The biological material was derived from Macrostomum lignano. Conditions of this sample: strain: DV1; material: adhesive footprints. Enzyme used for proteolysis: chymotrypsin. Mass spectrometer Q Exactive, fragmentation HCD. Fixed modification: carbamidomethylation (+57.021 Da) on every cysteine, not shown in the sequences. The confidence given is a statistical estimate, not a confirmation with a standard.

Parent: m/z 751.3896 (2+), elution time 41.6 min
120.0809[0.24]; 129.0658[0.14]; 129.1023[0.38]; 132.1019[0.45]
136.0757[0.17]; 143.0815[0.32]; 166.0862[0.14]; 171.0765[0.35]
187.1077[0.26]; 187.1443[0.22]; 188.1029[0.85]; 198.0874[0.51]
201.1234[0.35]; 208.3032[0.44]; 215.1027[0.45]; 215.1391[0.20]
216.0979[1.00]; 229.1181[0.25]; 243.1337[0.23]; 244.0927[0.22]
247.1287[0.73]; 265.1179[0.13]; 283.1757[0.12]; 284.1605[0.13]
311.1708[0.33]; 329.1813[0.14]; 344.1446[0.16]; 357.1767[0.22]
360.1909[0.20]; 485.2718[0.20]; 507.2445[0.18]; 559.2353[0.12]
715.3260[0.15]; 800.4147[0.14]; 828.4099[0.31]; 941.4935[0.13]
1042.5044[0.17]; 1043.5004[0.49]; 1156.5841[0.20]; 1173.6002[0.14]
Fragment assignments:
132.1019  y1
247.1287  y2
1173.6002  y10
216.0979  b2
329.1813  b3
559.2353  b5
800.4147  b7
1043.5004  b9
1156.5841  b10
229.1181  y2-H2O
198.0874  b2-H2O
311.1708  b3-H2O
188.1029  a2
187.1077  internal VD-CO
187.1443  internal TI-CO
215.1027  internal VD
215.1391  internal TI
244.0927  internal DQ
344.1446  internal IDD
357.1767  internal DQI
485.2718  internal LKDQ
Top hit: NTIDDLKDQIVDL (high)
Elemental formula: C64H108N16O25
Precursor mass error: -1.7 ppm
Explained intensity: 63%
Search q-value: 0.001
Protein's organism: Homo sapiens
Neutral mass: 1500.765 Da